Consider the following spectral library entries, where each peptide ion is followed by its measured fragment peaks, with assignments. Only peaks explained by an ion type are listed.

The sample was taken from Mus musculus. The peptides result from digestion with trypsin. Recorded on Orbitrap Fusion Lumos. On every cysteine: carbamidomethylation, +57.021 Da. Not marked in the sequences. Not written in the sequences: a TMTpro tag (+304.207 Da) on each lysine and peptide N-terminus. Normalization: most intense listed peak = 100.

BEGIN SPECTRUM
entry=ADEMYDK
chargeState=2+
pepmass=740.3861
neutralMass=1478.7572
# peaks
136.075 <9> <imm(Y)>
245.077 <6> <DE internal>
305.214 <80> <cleaved tag>
348.256 <22> <a1>
376.251 <53> <b1>
451.319 <89> <y1>
491.278 <100> <b2>
566.346 <28> <y2>
592.325 <27> <a3>
620.320 <91> <b3>
723.367 <18> <a4>
729.409 <35> <y3>
751.360 <66> <b4>
860.448 <13> <y4>
886.429 <11> <a5>
914.423 <24> <b5>
971.481 <9> <y5-H2O>
989.493 <19> <y5>
1029.450 <54> <b6>
1104.516 <16> <y6>
END SPECTRUM
Certainty: 99%

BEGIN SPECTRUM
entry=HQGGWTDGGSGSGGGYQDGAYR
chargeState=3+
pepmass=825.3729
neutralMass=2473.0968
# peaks
136.075 <20> <imm(Y)>
159.091 <29> <imm(W)>
175.119 <21> <y1>
217.081 <5> <TD internal>
221.640 <6> <b1++>
244.092 <8> <QD internal>
285.669 <11> <b2++>
305.214 <20> <cleaved tag>
314.180 <19> <b3++>
321.155 <11> <y2-NH3>
334.177 <6> <b4-NH3++>
338.182 <6> <y2>
414.278 <22> <a1>
435.730 <13> <b5++>
442.273 <63> <b1>
466.240 <100> <y4>
542.338 <6> <a2>
543.768 <5> <b7++>
570.331 <29> <b2>
581.267 <17> <y5>
627.353 <11> <b3>
684.374 <88> <b4>
692.298 <11> <y6-NH3>
709.326 <20> <y6>
842.457 <54> <a5>
870.451 <10> <b5>
872.383 <5> <y7>
929.410 <19> <y8>
986.431 <21> <y9>
1043.452 <46> <y10>
1086.527 <6> <b7>
1130.486 <19> <y11>
1187.505 <40> <y12>
1274.536 <13> <y13>
1331.557 <8> <y14>
1370.567 <5> <y15-H2O>
1388.577 <30> <y15>
1503.615 <19> <y16>
END SPECTRUM
Certainty: 99%

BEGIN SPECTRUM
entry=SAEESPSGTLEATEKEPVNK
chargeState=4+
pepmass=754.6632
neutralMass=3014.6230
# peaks
157.097 <7> <SP-CO internal>
185.092 <6> <SP internal>
224.102 <8> <PSG-H2O internal>
242.114 <5> <PSG internal>
243.134 <6> <LE internal>
305.214 <29> <cleaved tag>
343.161 <6> <PSGT internal>
381.246 <5> <y4++>
392.246 <9> <b1>
451.320 <30> <y1>
463.283 <14> <b2>
562.352 <14> <EK internal>
564.330 <7> <a3>
565.363 <38> <y2>
592.326 <36> <b3>
664.431 <9> <y3>
693.374 <7> <a4>
721.368 <58> <b4>
726.438 <6> <y7++>
734.435 <6> <ATEK internal>
761.483 <54> <y4>
780.405 <15> <a5>
790.390 <33> <b5-H2O>
792.442 <10> <TEKE internal>
808.400 <100> <b5>
872.513 <6> <y5-H2O>
890.525 <7> <y5>
992.483 <4> <b7>
1049.505 <7> <b8>
1132.542 <27> <b9-H2O>
1150.553 <11> <b9>
1217.632 <8> <b18-NH3++>
1322.829 <11> <y6>
1552.919 <12> <y8>
1623.956 <13> <y9>
1752.996 <11> <y10>
1866.080 <5> <y11>
END SPECTRUM
Certainty: 99%